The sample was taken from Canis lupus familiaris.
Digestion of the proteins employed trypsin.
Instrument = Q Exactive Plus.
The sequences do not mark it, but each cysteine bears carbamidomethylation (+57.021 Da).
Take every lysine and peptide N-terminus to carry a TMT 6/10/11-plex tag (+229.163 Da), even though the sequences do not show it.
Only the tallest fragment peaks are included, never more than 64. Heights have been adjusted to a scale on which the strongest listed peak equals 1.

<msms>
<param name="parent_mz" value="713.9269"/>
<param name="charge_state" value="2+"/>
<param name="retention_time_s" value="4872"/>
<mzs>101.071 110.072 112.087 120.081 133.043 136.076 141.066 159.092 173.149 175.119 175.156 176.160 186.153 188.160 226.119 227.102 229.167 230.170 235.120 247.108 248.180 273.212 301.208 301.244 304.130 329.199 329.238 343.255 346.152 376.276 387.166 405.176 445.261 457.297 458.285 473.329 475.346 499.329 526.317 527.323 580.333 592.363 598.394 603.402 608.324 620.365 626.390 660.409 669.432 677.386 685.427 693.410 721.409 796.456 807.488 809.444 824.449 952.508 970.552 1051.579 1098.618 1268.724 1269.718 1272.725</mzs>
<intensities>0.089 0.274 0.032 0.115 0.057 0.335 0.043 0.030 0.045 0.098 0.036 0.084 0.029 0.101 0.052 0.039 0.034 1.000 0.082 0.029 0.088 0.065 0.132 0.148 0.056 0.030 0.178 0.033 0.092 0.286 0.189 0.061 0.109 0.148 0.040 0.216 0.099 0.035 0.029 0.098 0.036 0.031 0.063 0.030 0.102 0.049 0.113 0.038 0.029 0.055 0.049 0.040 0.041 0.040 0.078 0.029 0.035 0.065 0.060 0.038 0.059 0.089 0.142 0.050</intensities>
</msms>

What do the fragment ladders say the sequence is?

Neutral mass 1425.839 Da (precursor m/z 713.9269, 2+).

The y ions, taken from the C-terminus, build up from water plus a proton (19.018):
y1 376.276: +357.258 = K(+229.16)
y2 475.346: +99.070 = V
y3 603.402: +128.056 = Q
y5 807.488: +204.086 = a gap that could be F + G
y6 970.552: +163.064 = Y
y7 1098.618: +128.066 = Q
The gap from the last y ion to the whole peptide (MH+) is 328.23, which corresponds to V with the terminal +229.16

We read the b series from the N-terminus, starting from a proton (1.007):
b1 329.238: +328.231 = V with the terminal +229.16
b2 457.297: +128.059 = Q
b3 620.365: +163.068 = Y
b4 677.386: +57.021 = G
b5 824.449: +147.063 = F
b6 952.508: +128.059 = Q
b7 1051.579: +99.071 = V
How far from the last b ion to MH+ minus water? 357.26 = K(+229.16)

The matching sequence is VQYGFQVK, which has a calculated mass of 1425.839 Da.

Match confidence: high, 99%
Labelled peaks:
101.071 → immonium Q
120.081 → immonium F
136.076 → immonium Y
230.170 → whole tag
301.244 → a1
329.238 → b1
376.276 → y1
457.297 → b2
475.346 → y2
592.363 → a3
603.402 → y3
620.365 → b3
677.386 → b4
796.456 → a5
807.488 → y5
824.449 → b5
952.508 → b6
970.552 → y6
1051.579 → b7
1098.618 → y7